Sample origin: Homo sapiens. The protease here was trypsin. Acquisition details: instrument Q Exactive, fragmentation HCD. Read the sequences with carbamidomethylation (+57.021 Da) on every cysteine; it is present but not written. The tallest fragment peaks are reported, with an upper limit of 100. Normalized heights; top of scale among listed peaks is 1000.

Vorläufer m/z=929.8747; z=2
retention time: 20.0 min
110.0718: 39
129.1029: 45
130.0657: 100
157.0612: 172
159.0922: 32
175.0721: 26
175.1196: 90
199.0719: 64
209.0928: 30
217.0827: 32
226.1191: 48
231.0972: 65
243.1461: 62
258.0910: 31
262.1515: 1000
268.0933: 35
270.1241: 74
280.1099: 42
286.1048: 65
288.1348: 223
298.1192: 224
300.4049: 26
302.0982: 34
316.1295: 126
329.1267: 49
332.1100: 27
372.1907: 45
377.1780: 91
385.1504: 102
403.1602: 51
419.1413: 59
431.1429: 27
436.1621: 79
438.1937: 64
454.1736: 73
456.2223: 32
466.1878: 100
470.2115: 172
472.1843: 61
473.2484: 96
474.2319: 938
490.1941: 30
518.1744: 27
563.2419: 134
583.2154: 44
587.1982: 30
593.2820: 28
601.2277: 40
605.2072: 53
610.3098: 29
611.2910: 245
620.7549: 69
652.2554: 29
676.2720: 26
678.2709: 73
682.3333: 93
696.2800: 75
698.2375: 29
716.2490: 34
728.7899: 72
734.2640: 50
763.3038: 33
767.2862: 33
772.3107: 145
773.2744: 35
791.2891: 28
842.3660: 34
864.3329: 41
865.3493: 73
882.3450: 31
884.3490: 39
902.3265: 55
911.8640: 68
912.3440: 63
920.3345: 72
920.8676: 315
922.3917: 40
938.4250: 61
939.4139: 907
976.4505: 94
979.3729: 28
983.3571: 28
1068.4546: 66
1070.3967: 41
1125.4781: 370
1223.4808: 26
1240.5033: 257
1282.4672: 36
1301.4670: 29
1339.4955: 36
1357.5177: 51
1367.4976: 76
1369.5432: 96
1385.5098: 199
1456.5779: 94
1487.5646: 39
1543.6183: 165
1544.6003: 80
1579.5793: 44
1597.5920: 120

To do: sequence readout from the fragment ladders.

For precursor m/z 929.8747 and charge 2+: neutral mass 1857.735 Da.

y ions: C-terminus first, starting mass water plus a proton (19.018):
y1 175.1196: +156.1018 = R
y2 262.1515: +87.0319 = S
y3 377.1780: +115.0265 = possibly D
y4 474.2319: +97.0539 = P
y5 611.2910: +137.0591 = H
y6 682.3333: +71.0423 = A
y7 842.3660: +160.0327 = C(+57.02)
y8 939.4139: +97.0479 = P
y9 1068.4546: +129.0407 = E
y10 1125.4781: +57.0235 = G
y11 1240.5033: +115.0252 = D
y12 1369.5432: +129.0399 = E
y13 1456.5779: +87.0347 = S
y14 1543.6183: +87.0404 = S
Beyond the last y ion, up to the whole peptide (MH+): 315.12 = a gap (could be E + W, in either order)

Here is the b series, read from the N-terminus and starting from a proton (1.007):
b2 316.1295: +315.1222 = a gap (could be E + W, in either order)
b3 403.1602: +87.0307 = S
b4 490.1941: +87.0339 = S
b6 734.2640: +244.0699 = a gap (could be D + E, or M(+15.99) + P, in either order)
b7 791.2891: +57.0251 = G
b8 920.3345: +129.0454 = E
b? 1385.5098: +465.1753 = residues not identified by this step
b? 1597.5920: +212.0822 = a gap (could be D + P, in either order)
Subtract the last b ion from the whole peptide (MH+, less water): 243.14 = a gap (could be D + K, or R + S, in either order)

These singly charged ions give only part of the sequence: <gap 315.1222>SSEDGEPCAHP<gap 115.0265>SR.

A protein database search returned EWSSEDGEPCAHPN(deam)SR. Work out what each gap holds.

EW accounts for the 315.1222 gap (calc. 315.122).
N(deam) accounts for the 115.0265 gap (calc. 115.027).
Whole peptide: calculated 1857.722 Da, measured 1857.735.

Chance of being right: 99%
Peak annotations: 262.1515 is y(2) | 474.2319 is y(4) | 939.4139 is y(8) | 1125.4781 is y(10) | 920.8676 is prec-H2O^2+ | 1240.5033 is y(11) | 611.2910 is y(5) | 298.1192 is b(2)-H2O | 288.1348 is a(2) | 1385.5098 is b(12) | 470.2115 is y(8)^2+ | 157.0612 is int SS-H2O | 1543.6183 is y(14) | 772.3107 is y(14)^2+ | 563.2419 is y(10)^2+ | 316.1295 is b(2) | 1597.5920 is b(14) | 385.1504 is b(3)-H2O | 466.1878 is int PCAH | 1369.5432 is y(12) | 1456.5779 is y(13) | 682.3333 is y(6) | 377.1780 is y(3) | 175.1196 is y(1) | 1367.4976 is b(12)-H2O | 865.3493 is y(15)^2+ | 678.2709 is int PCAHPN(deam) | 920.3345 is b(8) | 728.7899 is y(13)^2+ | 620.7549 is y(11)^2+ | 1068.4546 is y(9) | 199.0719 is int SE-H2O | 472.1843 is b(4)-H2O | 419.1413 is int SSED | 902.3265 is b(8)-H2O | 403.1602 is b(3) | 1357.5177 is a(12) | 734.2640 is b(6) | 329.1267 is int PCA | 1579.5793 is b(14)-H2O | 601.2277 is b(5)-H2O | 922.3917 is y(8)-NH3 | 110.0718 is Imm-H | 773.2744 is b(7)-H2O | 716.2490 is b(6)-H2O | 842.3660 is y(7) | 302.0982 is int EDG | 763.3038 is y(14)-H2O^2+ | 159.0922 is Imm-W | 217.0827 is int SE | 456.2223 is y(4)-H2O | 258.0910 is int PC | 490.1941 is b(4) | 593.2820 is y(5)-H2O | 791.2891 is b(7) | 332.1100 is int SED | 431.1429 is int EDGE | 175.0721 is int SS | 676.2720 is y(12)-H2O^2+ | 1223.4808 is y(11)-NH3